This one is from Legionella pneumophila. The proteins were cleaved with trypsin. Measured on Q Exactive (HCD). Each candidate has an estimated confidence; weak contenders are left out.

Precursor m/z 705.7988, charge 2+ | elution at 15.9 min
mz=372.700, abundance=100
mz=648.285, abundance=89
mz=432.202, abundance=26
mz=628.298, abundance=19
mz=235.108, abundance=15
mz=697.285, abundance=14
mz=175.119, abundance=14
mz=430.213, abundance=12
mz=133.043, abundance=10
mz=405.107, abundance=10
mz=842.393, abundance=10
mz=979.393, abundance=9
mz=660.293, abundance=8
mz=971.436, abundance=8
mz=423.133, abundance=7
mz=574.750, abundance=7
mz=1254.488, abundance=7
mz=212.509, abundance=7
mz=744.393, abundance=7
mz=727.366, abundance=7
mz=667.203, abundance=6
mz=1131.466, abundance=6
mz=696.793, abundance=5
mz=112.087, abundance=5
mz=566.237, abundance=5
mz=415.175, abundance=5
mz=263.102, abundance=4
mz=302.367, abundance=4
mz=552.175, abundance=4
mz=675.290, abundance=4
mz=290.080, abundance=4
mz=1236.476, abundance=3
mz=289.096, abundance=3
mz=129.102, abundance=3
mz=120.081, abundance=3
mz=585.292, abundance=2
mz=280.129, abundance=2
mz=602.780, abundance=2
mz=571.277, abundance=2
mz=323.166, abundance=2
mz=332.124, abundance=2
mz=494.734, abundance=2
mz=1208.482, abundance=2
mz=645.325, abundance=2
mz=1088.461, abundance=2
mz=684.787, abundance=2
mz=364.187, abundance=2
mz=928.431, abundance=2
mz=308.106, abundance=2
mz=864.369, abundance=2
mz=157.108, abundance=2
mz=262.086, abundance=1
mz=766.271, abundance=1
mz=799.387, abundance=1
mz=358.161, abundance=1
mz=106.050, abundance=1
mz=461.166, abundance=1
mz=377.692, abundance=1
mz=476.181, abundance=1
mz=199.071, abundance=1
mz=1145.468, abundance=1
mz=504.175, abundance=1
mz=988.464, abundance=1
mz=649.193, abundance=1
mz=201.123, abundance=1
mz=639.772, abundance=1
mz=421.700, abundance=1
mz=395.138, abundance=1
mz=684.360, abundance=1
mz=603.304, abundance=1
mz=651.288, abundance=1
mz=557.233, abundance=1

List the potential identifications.
- DFC(cam)EDVGRPC(cam)R - 0.99

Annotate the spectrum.
112.087 [immonium R-NH3]; 120.081 [immonium F]; 133.043 [immonium C(cam)]; 157.108 [y1-H2O]; 175.119 [y1]; 235.108 [a2]; 262.086 [internal-C(cam)E-CO]; 263.102 [b2]; 290.080 [internal-C(cam)E]; 308.106 [internal-FC(cam)]; 323.166 [y5++]; 364.187 [y6-NH3++]; 372.700 [y6++]; 395.138 [a3]; 405.107 [internal-C(cam)ED]; 415.175 [y3-NH3]; 421.700 [y7-NH3++]; 423.133 [b3]; 430.213 [y7++]; 432.202 [y3]; 494.734 [y8++]; 504.175 [internal-C(cam)EDV]; 552.175 [b4]; 566.237 [y9-NH3++]; 571.277 [y4-NH3]; 574.750 [y9++]; 628.298 [y5-NH3]; 639.772 [y10-NH3++]; 645.325 [y5]; 648.285 [y10++]; 649.193 [b5-H2O]; 667.203 [b5]; 696.793 [precursor-H2O++]; 697.285 [precursor-NH3++]; 727.366 [y6-NH3]; 744.393 [y6]; 766.271 [b6]; 842.393 [y7-NH3]; 971.436 [y8-NH3]; 979.393 [b8]; 988.464 [y8]; 1131.466 [y9-NH3]; 1208.482 [a10]; 1236.476 [b10]

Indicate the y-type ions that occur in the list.
y1, y3, y5, y6, y7, y8, y9 and y10.

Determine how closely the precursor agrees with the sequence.
The theoretical m/z is 705.7981, which gives an error of +1.0 ppm.

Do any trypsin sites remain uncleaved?
None were missed.